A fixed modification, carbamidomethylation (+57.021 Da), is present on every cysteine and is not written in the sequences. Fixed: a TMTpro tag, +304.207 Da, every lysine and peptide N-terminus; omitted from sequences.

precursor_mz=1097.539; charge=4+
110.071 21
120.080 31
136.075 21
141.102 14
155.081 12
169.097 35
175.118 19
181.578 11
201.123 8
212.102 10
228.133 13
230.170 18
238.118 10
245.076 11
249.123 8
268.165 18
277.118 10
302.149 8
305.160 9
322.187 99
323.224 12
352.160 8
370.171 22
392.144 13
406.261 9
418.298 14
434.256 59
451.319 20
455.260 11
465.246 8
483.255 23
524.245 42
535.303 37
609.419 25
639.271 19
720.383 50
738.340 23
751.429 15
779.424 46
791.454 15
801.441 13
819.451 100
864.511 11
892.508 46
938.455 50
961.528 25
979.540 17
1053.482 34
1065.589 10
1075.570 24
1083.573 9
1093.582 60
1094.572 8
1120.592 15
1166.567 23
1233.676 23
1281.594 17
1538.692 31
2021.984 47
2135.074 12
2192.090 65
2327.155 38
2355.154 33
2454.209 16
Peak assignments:
175.118  y(1) +R
322.187  y(2) +F
524.245  y(4) +SD
639.271  y(5) +D
738.340  y(6) +V
938.455  y(8) +SL
1053.482  y(9) +D
1166.567  y(10) +I
1281.594  y(11) +D
1538.692  y(14) +GAE
434.256  b(1) +E
720.383  b(4) +QGT
819.451  b(5) +V
1120.592  b(8) +PGF
1233.676  b(9) +I
2021.984  b(17)
2135.074  b(18) +L
2192.090  b(19) +G
2355.154  b(20) +Y
2454.209  b(21) +V
305.160  y(2)-17
801.441  b(5)-18
406.261  a(1)
791.454  a(5)
2327.155  a(20)
141.102  int. PA-28
155.081  int. PG
169.097  int. PA
201.123  int. TV
228.133  int. VQ
245.076  int. ED
268.165  int. VPA
302.149  int. PGF
465.246  int. FIGF
110.071  H immonium
120.080  F immonium
136.075  Y immonium
Putative peptide: EQGTVPGFIGFGTSHSDLGYVPAVQGAEDIDSLVDSDFR (confidence 99%)
Chemical formula: C188[13C]7H293N47[15N]2O66 | Calculated mass: 4386.1253 Da | Matched intensity: 67% | Protein: E3 ubiquitin-protein ligase listerin (Ltn1, Q6A009) | Location: 28-66 | Organism: Mus musculus | Order not shown by the fragments: Q2-T4, P6-F8, G10-D17, P22-Q25, G26-E28, S32-L33, S36-D37

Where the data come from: Sample organism: Mus musculus. Experimental condition: material: chondrocytes; extract: total protein (unenriched); fraction: 10. Protease for the digest: trypsin. The data come from Orbitrap Fusion Lumos.